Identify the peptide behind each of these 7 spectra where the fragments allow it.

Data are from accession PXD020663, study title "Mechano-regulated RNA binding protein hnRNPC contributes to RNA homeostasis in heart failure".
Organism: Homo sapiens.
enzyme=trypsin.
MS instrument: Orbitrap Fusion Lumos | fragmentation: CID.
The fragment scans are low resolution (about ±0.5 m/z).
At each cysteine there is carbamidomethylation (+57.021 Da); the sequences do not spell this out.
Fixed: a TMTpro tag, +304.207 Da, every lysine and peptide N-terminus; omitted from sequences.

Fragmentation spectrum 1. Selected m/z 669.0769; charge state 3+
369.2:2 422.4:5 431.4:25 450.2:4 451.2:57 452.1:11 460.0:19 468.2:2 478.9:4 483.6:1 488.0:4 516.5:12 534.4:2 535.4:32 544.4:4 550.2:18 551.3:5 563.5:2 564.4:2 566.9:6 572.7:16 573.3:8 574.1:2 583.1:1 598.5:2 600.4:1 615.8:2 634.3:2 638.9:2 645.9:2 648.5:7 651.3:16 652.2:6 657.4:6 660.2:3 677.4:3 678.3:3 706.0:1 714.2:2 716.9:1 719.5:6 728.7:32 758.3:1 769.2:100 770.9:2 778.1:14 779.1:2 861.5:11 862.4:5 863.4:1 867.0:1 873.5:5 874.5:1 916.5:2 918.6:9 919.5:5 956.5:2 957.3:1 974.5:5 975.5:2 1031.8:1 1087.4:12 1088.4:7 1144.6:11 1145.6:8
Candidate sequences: {"GLSDPVTIGPITVK": 0.99}
Matched peaks: y1 at 451.2; y2 at 550.2; y3 at 651.3; y5 at 861.5; y5²⁺ at 431.4; y6 at 918.6; y6²⁺ at 460.0; y7²⁺ at 516.5; y8²⁺ at 566.9; b6 at 873.5; b7 at 974.5; b8 at 1087.4; b8²⁺ at 544.4; b9 at 1144.6; b9²⁺ at 572.7; b12²⁺ at 728.7; b13²⁺ at 778.1; b7-H2O at 956.5; b8-H2O²⁺ at 535.4; b12-H2O²⁺ at 719.5; b13-H2O²⁺ at 769.2; y1 M+1 at 452.1; y2 M+1 at 551.3; y3 M+1 at 652.2; y5 M+1 at 862.4; b6 M+1 at 874.5; y6 M+1 at 919.5; b7 M+1 at 975.5; b8 M+1 at 1088.4; b9 M+1 at 1145.6

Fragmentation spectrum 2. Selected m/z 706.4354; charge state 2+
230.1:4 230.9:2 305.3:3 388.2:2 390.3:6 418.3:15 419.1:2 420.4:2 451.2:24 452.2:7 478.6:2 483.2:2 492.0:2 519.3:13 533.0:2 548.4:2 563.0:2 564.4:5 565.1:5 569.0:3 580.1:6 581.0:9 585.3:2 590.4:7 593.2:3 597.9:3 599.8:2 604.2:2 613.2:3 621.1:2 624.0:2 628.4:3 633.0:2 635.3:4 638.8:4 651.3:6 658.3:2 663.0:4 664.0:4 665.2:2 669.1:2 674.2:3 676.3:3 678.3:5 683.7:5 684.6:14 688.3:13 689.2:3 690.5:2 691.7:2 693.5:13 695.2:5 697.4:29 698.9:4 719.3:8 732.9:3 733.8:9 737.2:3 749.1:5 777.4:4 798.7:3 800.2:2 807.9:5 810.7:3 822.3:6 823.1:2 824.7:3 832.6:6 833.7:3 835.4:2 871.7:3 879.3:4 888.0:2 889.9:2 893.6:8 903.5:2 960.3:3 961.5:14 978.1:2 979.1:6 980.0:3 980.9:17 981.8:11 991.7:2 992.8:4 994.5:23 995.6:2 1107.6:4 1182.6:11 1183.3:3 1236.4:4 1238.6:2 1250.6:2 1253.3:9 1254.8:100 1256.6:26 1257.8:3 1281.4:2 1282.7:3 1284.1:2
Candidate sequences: {"LTAELEK": 0.50, "LTAEIEK": 0.50}
Matched peaks under the best match: y1 at 451.2; y3 at 693.5; y6 at 994.5; b1 at 418.3; b2 at 519.3; b3 at 590.4; b4 at 719.3; b6 at 961.5; y3-NH3 at 676.3; a1 at 390.3; prec-H2O²⁺ at 697.4; b1 M+1 at 419.1; y1 M+1 at 452.2; y6 M+1 at 995.6

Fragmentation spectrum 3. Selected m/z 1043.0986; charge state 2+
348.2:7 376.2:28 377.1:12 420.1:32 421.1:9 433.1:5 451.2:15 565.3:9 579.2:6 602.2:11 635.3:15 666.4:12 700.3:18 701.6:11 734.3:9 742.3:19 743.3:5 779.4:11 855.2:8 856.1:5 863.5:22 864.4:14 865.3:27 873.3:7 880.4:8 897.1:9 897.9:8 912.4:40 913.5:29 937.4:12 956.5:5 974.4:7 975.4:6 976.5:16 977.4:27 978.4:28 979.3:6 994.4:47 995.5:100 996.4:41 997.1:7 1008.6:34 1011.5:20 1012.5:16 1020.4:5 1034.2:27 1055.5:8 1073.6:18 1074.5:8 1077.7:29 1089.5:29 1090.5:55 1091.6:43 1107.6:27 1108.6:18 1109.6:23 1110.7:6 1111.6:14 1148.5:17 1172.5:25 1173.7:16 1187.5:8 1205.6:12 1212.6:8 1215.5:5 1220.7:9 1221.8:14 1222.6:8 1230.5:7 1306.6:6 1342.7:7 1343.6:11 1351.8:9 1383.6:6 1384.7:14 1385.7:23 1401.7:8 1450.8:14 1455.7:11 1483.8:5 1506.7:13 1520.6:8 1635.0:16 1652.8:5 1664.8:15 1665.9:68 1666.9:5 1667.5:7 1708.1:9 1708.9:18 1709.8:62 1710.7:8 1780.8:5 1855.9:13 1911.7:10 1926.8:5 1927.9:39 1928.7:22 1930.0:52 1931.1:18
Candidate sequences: {"QSDVMIVAGTLTNK": 0.99}
Matched peaks: y1 at 451.2; y2 at 565.3; y3 at 666.4; y4 at 779.4; y5 at 880.4; y6 at 937.4; y7 at 1008.6; y8 at 1107.6; y9 at 1220.7; y10 at 1351.8; y11 at 1450.8; y13 at 1652.8; b1 at 433.1; b3 at 635.3; b4 at 734.3; b5 at 865.3; b6 at 978.4; b8 at 1148.5; b9 at 1205.6; b10 at 1306.6; y5-NH3 at 863.5; y8-H2O at 1089.5; y8-NH3 at 1090.5; b9-H2O at 1187.5; b11-H2O at 1401.7; prec-H2O²⁺ at 1034.2; y5-NH3 M+1 at 864.4; b6 M+1 at 979.3; y8-NH3 M+1 at 1091.6; y8 M+1 at 1108.6

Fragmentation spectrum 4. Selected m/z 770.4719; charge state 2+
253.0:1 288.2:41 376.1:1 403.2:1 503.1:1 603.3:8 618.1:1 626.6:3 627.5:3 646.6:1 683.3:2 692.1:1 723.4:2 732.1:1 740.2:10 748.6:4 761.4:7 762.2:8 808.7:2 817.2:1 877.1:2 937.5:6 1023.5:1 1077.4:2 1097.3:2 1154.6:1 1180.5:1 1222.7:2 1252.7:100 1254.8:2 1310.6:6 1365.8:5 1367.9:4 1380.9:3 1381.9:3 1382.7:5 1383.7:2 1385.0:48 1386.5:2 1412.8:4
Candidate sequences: {"AKESLDLR": 0.95}
Matched peaks: y2 at 288.2; y3 at 403.2; y5 at 603.3; b3 at 937.5; b6 at 1252.7; b7 at 1365.8; b7²⁺ at 683.3; prec-H2O²⁺ at 761.4

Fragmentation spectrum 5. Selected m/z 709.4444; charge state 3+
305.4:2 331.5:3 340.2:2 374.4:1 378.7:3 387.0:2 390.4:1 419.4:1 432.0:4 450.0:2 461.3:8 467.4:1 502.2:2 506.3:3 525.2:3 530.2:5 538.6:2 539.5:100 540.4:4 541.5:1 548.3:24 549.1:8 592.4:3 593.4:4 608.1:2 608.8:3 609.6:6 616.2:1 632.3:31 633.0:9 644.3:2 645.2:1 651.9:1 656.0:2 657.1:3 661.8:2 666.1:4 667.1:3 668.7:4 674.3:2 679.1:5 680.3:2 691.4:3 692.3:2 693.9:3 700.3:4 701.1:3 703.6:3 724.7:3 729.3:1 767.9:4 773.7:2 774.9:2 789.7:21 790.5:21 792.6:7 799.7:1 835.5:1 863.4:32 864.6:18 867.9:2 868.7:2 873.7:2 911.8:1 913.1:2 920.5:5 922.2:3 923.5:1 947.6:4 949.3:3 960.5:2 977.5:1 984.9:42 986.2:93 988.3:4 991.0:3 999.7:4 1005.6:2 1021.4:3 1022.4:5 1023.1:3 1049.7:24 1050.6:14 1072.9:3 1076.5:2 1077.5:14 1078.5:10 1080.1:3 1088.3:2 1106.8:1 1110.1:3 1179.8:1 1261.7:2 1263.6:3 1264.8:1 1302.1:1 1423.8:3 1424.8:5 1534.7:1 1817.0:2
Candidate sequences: {"STVSLAWPKPK": 0.98}
Matched peaks: y2 at 548.3; y4 at 1077.5; y4²⁺ at 539.5; y5 at 1263.6; y5²⁺ at 632.3; y8²⁺ at 767.9; b3 at 592.4; b6 at 863.4; b7 at 1049.7; b7²⁺ at 525.2; b9²⁺ at 790.5; y2-H2O at 530.2; prec-H2O³⁺ at 703.6; b7 M+1 at 1050.6; y4 M+1 at 1078.5; y5 M+1 at 1264.8

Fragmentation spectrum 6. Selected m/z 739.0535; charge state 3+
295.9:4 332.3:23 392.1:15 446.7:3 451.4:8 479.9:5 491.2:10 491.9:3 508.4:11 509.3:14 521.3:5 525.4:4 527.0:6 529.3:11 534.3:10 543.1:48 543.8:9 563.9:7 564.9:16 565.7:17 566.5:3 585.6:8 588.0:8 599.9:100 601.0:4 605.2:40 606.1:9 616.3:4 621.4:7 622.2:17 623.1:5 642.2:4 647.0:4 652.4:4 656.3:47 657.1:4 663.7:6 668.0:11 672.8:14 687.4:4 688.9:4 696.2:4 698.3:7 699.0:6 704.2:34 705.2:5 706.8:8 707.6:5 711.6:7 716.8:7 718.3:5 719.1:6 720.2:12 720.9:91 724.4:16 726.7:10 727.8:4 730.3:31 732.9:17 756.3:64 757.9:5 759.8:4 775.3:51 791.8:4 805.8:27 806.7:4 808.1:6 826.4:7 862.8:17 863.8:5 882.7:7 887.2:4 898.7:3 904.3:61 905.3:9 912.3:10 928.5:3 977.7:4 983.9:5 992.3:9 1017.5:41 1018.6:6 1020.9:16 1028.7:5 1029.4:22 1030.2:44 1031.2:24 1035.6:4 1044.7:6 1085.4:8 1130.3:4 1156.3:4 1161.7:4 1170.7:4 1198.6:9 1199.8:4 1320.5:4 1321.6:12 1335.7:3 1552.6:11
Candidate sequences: {"RSDTGTYIIEAVNVCGR": 0.99}
Matched peaks: y3 at 392.1; y4 at 491.2; y5 at 605.2; y6 at 704.2; y7 at 775.3; y8 at 904.3; y9 at 1017.5; y9²⁺ at 509.3; y10²⁺ at 565.7; y13²⁺ at 726.7; y14 at 1552.6; b3²⁺ at 332.3; b7 at 1085.4; b7²⁺ at 543.1; b8 at 1198.6; b8²⁺ at 599.9; b9²⁺ at 656.3; b10²⁺ at 720.9; b11²⁺ at 756.3; b12²⁺ at 805.8; b13²⁺ at 862.8; b14²⁺ at 912.3; b15²⁺ at 992.3; b16²⁺ at 1020.9; y5 M+1 at 606.1; y6 M+1 at 705.2; y8 M+1 at 905.3; y9 M+1 at 1018.6

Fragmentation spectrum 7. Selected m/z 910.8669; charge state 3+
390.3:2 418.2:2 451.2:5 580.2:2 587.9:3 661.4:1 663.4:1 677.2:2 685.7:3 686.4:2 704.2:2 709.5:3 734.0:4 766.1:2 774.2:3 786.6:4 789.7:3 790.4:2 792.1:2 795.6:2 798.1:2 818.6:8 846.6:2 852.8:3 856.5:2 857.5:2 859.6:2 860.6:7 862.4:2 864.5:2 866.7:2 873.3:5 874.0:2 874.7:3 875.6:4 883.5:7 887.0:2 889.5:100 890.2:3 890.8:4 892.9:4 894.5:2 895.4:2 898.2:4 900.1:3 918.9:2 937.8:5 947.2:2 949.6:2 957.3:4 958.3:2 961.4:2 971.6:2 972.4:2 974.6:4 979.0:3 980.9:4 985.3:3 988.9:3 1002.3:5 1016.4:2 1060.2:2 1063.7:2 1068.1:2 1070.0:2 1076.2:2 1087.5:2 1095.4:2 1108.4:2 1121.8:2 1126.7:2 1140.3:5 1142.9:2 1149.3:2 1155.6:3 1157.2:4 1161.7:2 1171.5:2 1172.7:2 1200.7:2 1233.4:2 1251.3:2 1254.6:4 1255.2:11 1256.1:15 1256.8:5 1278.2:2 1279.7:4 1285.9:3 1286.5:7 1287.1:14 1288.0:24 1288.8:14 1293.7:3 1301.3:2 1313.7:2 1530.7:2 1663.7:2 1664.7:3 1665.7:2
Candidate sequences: {"LNSGLGQLILKEEM(ox)EK": 0.90}
Matched peaks: y1 at 451.2; y4 at 856.5; y5 at 985.3; y15²⁺ at 1157.2; b7 at 974.6; b8 at 1087.5; b9 at 1200.7; b10 at 1313.7; b14²⁺ at 1076.2; a6 at 818.6; y4 M+1 at 857.5